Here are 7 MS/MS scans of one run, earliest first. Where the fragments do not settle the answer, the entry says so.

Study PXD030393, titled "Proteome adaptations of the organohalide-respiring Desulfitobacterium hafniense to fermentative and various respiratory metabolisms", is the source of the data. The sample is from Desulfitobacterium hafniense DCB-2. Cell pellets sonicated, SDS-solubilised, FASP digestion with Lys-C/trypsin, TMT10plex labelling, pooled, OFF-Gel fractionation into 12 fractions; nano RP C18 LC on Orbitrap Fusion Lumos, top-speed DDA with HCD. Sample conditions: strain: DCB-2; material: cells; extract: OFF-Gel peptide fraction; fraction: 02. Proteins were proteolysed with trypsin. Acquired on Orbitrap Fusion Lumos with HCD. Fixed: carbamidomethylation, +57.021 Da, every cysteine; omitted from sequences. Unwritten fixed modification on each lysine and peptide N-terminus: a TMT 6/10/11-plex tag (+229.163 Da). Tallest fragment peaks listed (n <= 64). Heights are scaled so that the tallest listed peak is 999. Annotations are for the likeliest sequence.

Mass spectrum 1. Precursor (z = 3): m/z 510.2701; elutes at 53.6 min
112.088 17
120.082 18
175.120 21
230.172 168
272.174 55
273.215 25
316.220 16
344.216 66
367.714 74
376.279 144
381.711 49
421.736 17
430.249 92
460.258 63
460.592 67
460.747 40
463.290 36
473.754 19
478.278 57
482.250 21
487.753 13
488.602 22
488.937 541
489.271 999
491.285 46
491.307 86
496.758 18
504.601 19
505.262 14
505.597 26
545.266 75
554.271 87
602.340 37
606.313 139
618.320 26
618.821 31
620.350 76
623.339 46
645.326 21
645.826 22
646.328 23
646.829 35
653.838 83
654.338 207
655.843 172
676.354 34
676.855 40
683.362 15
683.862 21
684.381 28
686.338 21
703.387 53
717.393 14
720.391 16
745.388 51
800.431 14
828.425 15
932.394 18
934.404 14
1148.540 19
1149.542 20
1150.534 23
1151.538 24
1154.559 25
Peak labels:
- 376.28: y1
- 491.31: y2
- 620.35: y3
- 344.22: b1
- 491.29: b2
- 606.31: b3
- 381.71: b4^2
- 602.34: y3-H2O
- 703.39: y4-CH4SO
- 745.39: b4-NH3
- 316.22: a1
- 463.29: a2
- 488.94: prec-CH4SO^3
- 112.09: immonium R-NH3
- 120.08: immonium F
- 230.17: whole tag
Matches:
1. NFDRM[Oxidation]EDK (confidence 98%)
PTMs: oxidation on M5 | Chemical formula: C59[13C]8H107N15[15N]2O21S | Precursor mass error: +8.3 ppm | Protein match: Phage shock protein A, PspA (Dhaf_3317, B8G2I5) | Residues: 167-174

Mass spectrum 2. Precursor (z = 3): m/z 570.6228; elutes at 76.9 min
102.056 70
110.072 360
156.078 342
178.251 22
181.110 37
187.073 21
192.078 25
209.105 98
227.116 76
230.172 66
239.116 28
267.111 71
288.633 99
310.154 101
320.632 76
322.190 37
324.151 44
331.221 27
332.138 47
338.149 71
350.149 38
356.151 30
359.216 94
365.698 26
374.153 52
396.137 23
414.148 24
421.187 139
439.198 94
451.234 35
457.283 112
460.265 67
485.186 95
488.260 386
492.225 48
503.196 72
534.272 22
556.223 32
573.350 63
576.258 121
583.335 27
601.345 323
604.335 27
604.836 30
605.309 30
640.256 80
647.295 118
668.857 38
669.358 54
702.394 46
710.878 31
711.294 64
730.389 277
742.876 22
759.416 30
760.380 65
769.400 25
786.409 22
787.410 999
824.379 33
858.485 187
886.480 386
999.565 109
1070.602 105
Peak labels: none
Matches: no confident match

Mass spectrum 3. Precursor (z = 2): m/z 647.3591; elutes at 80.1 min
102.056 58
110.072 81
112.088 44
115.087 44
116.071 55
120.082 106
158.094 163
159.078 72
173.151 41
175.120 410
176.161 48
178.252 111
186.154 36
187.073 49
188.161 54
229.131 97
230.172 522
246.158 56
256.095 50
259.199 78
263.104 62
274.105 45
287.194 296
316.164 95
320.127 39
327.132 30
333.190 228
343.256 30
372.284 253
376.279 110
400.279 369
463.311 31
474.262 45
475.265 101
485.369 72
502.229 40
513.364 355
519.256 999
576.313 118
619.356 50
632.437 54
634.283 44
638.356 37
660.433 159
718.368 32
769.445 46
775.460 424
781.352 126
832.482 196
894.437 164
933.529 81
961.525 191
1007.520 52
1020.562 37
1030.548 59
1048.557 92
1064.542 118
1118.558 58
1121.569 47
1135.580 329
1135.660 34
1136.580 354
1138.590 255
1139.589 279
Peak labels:
- 175.12: y1
- 246.16: y2
- 333.19: y3
- 519.26: y5
- 634.28: y6
- 781.35: y7
- 894.44: y8
- 1007.52: y9
- 287.19: b1
- 400.28: b2
- 513.36: b3
- 660.43: b4
- 775.46: b5
- 832.48: b6
- 961.53: b7
- 1048.56: b8
- 158.09: y1-NH3
- 229.13: y2-NH3
- 316.16: y3-NH3
- 502.23: y5-NH3
- 1030.55: b8-H2O
- 259.20: a1
- 372.28: a2
- 485.37: a3
- 632.44: a4
- 933.53: a7
- 1020.56: a8
- 638.36: prec-H2O^2
- 159.08: internal-SA
- 187.07: internal-GE
- 256.10: internal-GES-H2O
- 263.10: internal-FD
- 274.11: internal-GES
- 320.13: internal-FDG
- 102.06: immonium E
- 112.09: immonium R-NH3
- 120.08: immonium F
- 230.17: whole tag
Matches:
1. GIIFDGESAR (confidence 90%)
PTMs: only the fixed ones | Chemical formula: C54[13C]4H93N14[15N]O18 | Precursor mass error: +8.4 ppm

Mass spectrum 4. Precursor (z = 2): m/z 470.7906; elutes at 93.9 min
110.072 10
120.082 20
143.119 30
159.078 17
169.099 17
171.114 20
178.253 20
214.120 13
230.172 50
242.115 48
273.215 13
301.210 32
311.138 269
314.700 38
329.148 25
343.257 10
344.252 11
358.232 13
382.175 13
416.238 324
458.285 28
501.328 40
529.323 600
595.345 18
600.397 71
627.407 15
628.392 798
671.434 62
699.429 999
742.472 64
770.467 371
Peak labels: none
Matches: no peptide assigned

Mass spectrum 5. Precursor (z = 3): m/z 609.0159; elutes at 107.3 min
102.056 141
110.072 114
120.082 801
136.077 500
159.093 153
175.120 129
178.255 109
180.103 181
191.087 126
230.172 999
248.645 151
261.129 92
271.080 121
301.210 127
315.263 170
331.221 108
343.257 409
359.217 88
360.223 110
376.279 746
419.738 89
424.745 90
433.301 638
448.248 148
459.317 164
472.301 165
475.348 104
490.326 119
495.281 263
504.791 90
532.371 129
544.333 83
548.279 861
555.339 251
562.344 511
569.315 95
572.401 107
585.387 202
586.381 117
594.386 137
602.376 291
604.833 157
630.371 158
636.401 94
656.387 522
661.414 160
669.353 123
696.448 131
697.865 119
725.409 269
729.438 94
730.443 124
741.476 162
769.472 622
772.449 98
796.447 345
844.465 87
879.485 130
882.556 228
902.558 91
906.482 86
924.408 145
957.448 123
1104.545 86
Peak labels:
- 376.28: y1
- 433.30: y2
- 562.34: y3
- 725.41: y4
- 796.45: y5
- 343.26: b1
- 555.34: b3
- 656.39: b4
- 769.47: b5
- 882.56: b6
- 544.33: y3-H2O
- 879.49: y6-CH4SO
- 315.26: a1
- 741.48: a5
- 102.06: immonium E
- 136.08: immonium Y
- 230.17: whole tag
Matches:
1. IPDTILM[Oxidation]AYEGK (confidence 99%)
PTMs: oxidation on M7 | Chemical formula: C77[13C]8H139N15[15N]2O24S | Precursor mass error: +8.2 ppm | Protein match: Dipicolinic acid synthetase, B subunit (Dhaf_3661, B8FQZ1) | Residues: 174-185

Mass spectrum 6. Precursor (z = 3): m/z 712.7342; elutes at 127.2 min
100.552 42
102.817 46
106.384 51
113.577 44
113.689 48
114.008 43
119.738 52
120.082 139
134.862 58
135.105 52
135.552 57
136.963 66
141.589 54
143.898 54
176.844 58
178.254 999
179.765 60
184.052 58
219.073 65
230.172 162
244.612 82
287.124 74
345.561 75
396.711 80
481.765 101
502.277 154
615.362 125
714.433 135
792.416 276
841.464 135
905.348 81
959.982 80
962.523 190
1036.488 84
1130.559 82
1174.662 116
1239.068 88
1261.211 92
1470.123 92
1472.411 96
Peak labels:
- 502.28: y5
- 615.36: y6
- 714.43: y7
- 1174.66: y11
- 792.42: b5
- 962.52: b7
- 120.08: immonium F
- 230.17: whole tag
Matches:
1. TAFENVAFALEVIGVGNR (confidence 90%)
PTMs: only the fixed ones | Chemical formula: C94[13C]4H155N24[15N]O28 | Precursor mass error: +10.7 ppm | Protein match: Cell division ATP-binding protein FtsE (ftsE, B8FYY5) | Residues: 95-112

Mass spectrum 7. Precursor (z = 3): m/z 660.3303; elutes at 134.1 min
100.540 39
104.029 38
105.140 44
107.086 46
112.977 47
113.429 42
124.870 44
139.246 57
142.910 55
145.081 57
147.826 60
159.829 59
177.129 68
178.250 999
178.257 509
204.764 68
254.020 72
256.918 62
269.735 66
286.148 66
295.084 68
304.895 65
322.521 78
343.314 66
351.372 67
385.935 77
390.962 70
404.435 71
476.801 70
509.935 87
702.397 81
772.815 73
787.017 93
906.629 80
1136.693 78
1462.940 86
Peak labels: none
Matches: unknown